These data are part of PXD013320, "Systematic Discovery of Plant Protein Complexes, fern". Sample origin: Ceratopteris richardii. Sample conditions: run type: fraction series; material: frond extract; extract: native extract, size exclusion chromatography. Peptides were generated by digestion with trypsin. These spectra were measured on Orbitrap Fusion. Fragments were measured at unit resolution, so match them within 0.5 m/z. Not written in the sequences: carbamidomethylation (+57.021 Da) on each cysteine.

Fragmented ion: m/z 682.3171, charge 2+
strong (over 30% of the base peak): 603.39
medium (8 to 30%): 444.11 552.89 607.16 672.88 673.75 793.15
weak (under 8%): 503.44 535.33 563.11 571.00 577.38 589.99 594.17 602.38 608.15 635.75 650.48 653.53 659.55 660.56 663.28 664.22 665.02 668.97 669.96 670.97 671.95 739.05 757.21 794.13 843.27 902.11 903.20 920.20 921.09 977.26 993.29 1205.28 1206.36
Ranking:
  SAPDSIWYGPDR - 0.99
Chemical formula: C61H86N16O20
Intensity explained: 70%
Cleavages seen: 6 of 11
Measured neutral mass: 1362.620 Da
Assigned peaks:
mz,ion
444.11,y4
552.89,b6-H2O
571.00,b6
603.39,y10++
607.16,y5
608.15,y5 isotope
672.88,precursor-H2O++
739.05,b7-H2O
757.21,b7
793.15,y6
794.13,y6 isotope
902.11,b8-H2O
920.20,b8
921.09,b8 isotope
977.26,b9
993.29,y8
1205.28,y10
1206.36,y10 isotope